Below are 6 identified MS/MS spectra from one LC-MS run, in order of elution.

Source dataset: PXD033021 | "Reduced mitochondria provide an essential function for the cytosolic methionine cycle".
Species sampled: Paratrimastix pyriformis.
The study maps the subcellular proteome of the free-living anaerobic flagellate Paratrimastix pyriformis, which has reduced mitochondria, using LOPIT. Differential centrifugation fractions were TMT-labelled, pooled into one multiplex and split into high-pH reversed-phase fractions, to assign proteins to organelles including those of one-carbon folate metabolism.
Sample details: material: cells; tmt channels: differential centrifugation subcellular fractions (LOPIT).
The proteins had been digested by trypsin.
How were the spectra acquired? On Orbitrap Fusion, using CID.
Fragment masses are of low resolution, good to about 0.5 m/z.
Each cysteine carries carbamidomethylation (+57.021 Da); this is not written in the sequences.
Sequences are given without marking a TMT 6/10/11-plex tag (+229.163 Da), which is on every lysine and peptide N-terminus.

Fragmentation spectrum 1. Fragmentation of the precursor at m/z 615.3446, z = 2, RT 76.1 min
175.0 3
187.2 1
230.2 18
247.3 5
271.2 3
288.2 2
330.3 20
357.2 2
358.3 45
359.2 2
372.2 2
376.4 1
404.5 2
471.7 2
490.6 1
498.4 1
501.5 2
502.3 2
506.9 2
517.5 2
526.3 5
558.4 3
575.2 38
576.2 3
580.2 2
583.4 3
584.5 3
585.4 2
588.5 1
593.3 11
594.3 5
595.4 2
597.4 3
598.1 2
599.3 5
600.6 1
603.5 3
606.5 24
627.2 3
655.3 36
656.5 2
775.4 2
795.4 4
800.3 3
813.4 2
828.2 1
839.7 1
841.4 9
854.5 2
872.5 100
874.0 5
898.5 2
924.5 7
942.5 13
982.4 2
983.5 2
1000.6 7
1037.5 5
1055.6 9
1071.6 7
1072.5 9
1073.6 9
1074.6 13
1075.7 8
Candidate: QPAEWTIR (prob. 0.99)
Identified fragments: 175.0 y1 | 271.2 y2-NH3 | 288.2 y2 | 330.3 a1 | 358.3 b1 | 359.2 b1 isotope | 372.2 y3-NH3 | 526.3 b3 | 575.2 y4 | 576.2 y4 isotope | 606.5 prec-H2O++ | 655.3 b4 | 841.4 b5 | 854.5 y7-H2O | 872.5 y7 | 924.5 b6-H2O | 942.5 b6 | 1037.5 b7-H2O | 1055.6 b7

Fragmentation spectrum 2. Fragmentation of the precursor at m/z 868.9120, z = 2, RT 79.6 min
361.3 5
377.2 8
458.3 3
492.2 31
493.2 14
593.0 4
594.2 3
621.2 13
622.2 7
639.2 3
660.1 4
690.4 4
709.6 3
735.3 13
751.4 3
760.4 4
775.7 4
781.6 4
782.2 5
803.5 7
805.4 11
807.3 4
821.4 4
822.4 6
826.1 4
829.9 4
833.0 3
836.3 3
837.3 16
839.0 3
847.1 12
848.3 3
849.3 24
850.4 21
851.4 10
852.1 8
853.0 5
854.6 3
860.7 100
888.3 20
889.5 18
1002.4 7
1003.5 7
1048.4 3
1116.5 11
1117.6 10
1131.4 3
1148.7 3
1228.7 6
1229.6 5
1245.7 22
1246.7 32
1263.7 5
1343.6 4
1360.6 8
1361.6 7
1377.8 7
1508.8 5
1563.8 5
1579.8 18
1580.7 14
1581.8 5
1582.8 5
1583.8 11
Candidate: FDENNPTTNNWR (prob. 0.99)
Identified fragments: 361.3 y2 | 377.2 b1 | 458.3 y3-NH3 | 492.2 b2 | 493.2 b2 isotope | 621.2 b3 | 622.2 b3 isotope | 690.4 y5 | 735.3 b4 | 821.4 a5 | 849.3 b5 | 860.7 prec-NH3++ | 888.3 y7 | 1002.4 y8 | 1116.5 y9 | 1117.6 y9 isotope | 1131.4 b8-NH3 | 1343.6 y11-NH3 | 1360.6 y11 | 1361.6 y11 isotope

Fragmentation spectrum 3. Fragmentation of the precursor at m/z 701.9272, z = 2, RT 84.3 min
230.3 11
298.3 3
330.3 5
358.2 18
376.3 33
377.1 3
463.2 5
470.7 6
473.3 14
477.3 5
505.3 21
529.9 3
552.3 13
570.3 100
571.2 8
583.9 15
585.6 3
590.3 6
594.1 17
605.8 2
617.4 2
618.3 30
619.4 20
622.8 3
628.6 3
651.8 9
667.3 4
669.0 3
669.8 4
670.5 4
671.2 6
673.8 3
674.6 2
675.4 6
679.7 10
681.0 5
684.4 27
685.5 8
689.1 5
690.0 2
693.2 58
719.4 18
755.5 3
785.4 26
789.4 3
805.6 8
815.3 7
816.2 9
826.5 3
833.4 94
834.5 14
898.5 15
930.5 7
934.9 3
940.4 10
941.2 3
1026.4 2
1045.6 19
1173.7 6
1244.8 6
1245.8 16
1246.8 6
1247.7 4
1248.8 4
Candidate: QFLTNPPK (prob. 0.99)
Identified fragments: 330.3 a1 | 358.2 b1 | 376.3 y1 | 377.1 y1 isotope | 473.3 y2 | 477.3 a2 | 505.3 b2 | 552.3 y3-H2O | 570.3 y3 | 571.2 y3 isotope | 590.3 a3 | 618.3 b3 | 667.3 y4-NH3 | 684.4 y4 | 685.5 y4 isotope | 693.2 prec-H2O++ | 719.4 b4 | 785.4 y5 | 833.4 b5 | 834.5 b5 isotope | 898.5 y6 | 930.5 b6 | 1045.6 y7

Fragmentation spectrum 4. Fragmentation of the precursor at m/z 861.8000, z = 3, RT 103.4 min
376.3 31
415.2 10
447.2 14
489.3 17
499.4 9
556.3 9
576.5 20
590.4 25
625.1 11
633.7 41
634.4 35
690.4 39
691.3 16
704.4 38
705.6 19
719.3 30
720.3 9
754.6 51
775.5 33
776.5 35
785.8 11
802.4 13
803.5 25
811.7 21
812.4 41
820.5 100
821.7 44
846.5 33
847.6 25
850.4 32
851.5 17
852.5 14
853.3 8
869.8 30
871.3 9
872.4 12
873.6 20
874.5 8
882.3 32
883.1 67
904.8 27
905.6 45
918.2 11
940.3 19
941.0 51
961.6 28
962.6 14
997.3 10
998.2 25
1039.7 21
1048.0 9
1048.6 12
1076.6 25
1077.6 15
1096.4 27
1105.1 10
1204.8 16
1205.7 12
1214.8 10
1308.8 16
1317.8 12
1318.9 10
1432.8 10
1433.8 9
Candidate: GVLGYTPPHDLQDDAANTIK (prob. 0.99)
Identified fragments: 376.3 y1 | 489.3 y2 | 499.4 b3 | 556.3 b4 | 576.5 b9++ | 590.4 y3 | 625.1 b10-H2O++ | 633.7 b10++ | 690.4 b11++ | 704.4 y4 | 719.3 b5 | 720.3 b5 isotope | 754.6 b12++ | 775.5 y5 | 785.8 y12++ | 802.4 b6-H2O | 812.4 b13++ | 820.5 b6 | 846.5 y6 | 869.8 b14++ | 873.6 y14-H2O++ | 882.3 y14++ | 961.6 y7 | 962.6 y7 isotope | 1048.0 b18++ | 1076.6 y8 | 1077.6 y8 isotope | 1204.8 y9 | 1205.7 y9 isotope | 1317.8 y10 | 1318.9 y10 isotope | 1432.8 y11 | 1433.8 y11 isotope

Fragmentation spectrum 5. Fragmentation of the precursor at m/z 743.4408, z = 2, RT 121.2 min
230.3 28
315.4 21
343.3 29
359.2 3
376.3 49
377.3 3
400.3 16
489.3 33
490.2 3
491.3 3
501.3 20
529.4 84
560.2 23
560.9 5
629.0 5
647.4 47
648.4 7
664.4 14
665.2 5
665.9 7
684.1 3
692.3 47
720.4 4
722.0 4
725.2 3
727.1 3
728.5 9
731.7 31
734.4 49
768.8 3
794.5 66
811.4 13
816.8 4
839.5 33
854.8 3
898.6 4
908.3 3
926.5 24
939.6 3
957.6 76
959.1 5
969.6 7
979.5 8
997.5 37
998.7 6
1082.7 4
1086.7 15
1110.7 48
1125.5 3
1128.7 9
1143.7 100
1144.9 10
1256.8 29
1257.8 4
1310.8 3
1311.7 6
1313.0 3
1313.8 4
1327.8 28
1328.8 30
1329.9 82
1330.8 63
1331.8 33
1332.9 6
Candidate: IGEYFSALK (prob. 0.99)
Identified fragments: 315.4 a1 or y4-H2O++ | 343.3 b1 | 376.3 y1 | 377.3 y1 isotope | 400.3 b2 | 489.3 y2 | 490.2 y2 isotope | 501.3 a3 | 529.4 b3 | 560.2 y3 | 647.4 y4 | 648.4 y4 isotope | 664.4 a4 | 692.3 b4 | 734.4 prec-H2O++ | 794.5 y5 | 811.4 a5 | 839.5 b5 | 898.6 a6 | 926.5 b6 | 939.6 y6-H2O | 957.6 y6 | 969.6 a7 | 979.5 b7-H2O | 997.5 b7 | 1082.7 a8 | 1086.7 y7 | 1110.7 b8 | 1143.7 y8

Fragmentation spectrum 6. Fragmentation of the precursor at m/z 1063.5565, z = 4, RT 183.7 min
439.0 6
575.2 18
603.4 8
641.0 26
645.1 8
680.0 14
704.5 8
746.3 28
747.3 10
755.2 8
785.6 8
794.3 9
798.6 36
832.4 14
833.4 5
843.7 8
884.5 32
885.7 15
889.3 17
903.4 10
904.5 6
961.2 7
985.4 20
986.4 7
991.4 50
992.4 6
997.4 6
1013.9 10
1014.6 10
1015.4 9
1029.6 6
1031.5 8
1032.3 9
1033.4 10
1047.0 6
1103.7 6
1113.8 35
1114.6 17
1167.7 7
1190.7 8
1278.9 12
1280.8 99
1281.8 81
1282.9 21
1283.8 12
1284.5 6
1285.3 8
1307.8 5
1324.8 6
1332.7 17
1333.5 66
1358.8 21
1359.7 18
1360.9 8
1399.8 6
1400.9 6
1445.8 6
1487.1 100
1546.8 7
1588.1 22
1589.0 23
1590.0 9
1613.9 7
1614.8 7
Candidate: LGQWAVPSVIPPLPPMLPPPGETTTSPASAEADNWELR (prob. 0.90)
Identified fragments: 603.4 y4 | 641.0 b10++ | 680.0 y12++ | 785.6 b5 | 832.4 y6 | 833.4 y6 isotope | 884.5 b6 | 903.4 y7 | 904.5 y7 isotope | 1013.9 b17++ | 1014.6 y8-H2O | 1032.3 y8 | 1103.7 y9 | 1113.8 y21++ | 1167.7 b9 | 1190.7 y10 | 1280.8 b10 | 1281.8 b10 isotope | 1284.5 y24++ | 1332.7 y25++ | 1358.8 y12 | 1359.7 y12 isotope | 1445.8 y13 | 1487.1 b27-H2O++ | 1546.8 y14 | 1588.1 b13 | 1589.0 b13 isotope